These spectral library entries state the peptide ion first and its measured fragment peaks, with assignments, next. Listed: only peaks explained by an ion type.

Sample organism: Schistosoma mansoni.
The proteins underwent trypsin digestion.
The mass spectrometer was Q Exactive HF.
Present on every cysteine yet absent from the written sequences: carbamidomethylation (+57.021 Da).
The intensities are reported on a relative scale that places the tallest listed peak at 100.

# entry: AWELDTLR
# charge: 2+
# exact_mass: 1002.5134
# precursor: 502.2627
Ion m/z	Relative intensity	Ion
84.0446	1	immonium E-H2O
86.0969	30	immonium L/I
102.0553	2	immonium E
158.0918	1	y1-NH3
175.1186	12	y1
197.1279	1	int(TL-H2O)
215.1384	2	int(TL)
230.1281	30	a2
243.1331	1	int(EL)
258.1231	19	b2
271.1757	3	y2-NH3
288.2021	4	y2
316.1286	2	int(WE)
372.2242	2	y3-NH3
389.2495	24	y3
504.2766	17	y4
617.3594	44	y5
728.3893	18	y6-H2O
746.4023	100	y6
932.4794	1	y7
Estimated confidence: high, 99%

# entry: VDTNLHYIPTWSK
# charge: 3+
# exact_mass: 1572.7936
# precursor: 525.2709
Ion m/z	Relative intensity	Ion
110.0712	30	immonium H
129.1018	50	y1-H2O
130.0860	22	y1-NH3
136.0756	100	immonium Y
147.1124	31	y1
159.0914	31	immonium W
171.1123	4	int(PT-CO)
181.0967	32	int(PT-H2O)
187.1069	10	a2
199.1070	21	int(PT)
215.1020	4	b2
234.1439	23	y2
301.1288	5	int(HY)
413.1668	6	b4-NH3
414.2136	11	int(LHY)
420.2249	16	y3
466.2414	4	int(TNLH)
600.3142	7	y5-H2O
618.3234	74	y5
731.4060	9	y6
894.4700	27	y7
1031.5292	9	y8
Estimated confidence: high, 99%